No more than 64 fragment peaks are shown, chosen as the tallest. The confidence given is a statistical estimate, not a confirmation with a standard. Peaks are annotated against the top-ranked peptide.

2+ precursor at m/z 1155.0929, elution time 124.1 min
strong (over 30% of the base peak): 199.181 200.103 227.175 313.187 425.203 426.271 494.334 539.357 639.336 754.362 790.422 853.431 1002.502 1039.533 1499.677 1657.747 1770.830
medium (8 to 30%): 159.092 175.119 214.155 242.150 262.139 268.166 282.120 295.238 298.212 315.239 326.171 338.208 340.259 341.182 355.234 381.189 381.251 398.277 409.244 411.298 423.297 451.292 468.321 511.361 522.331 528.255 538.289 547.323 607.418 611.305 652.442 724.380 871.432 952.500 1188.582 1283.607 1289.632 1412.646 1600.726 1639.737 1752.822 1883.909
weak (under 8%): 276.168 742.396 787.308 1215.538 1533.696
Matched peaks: 262.14 y2+ +DK | 425.20 y3+ +Y | 538.29 y4+ +I | 639.34 y5+ +T | 754.36 y6+ +D | 853.43 y7+ +V | 952.50 y8+ +V | 1039.53 y9+ +S | 1283.61 y11+ +ED | 1412.65 y12+ +E | 1499.68 y13+ +S | 1600.73 y14+ +T | 1657.75 y15+ +G | 1770.83 y16+ +L | 1883.91 y17+ +L | 227.18 b2+ +LL | 298.21 b3+ +A | 426.27 b4+ +Q | 539.36 b5+ +L | 652.44 b6+ +L | 1639.74 y15-H2O+ | 1752.82 y16-H2O+ | 409.24 b4-NH3+ | 522.33 b5-NH3+ | 199.18 a2+ | 398.28 a4+ | 511.36 a5+ | 200.10 internal-AQ | 214.16 internal-QL-CO | 242.15 internal-QL | 313.19 internal-LAQ | 355.23 internal-QLL
Possible identities:
1) LLAQLLGTSEEDSVVDTIYDK: firm
Error: +1.2 ppm
Intensity explained: 69%
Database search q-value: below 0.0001
Protein match: MYG1 exonuclease (Myg1, Q9JK81)
Residues the ladder does not order: E11-D12, D20-K21

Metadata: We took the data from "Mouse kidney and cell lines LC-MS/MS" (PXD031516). Source species: Mus musculus. Sample conditions: genotype: wild type. Proteolysis was carried out with trypsin. Fragmentation technique: HCD.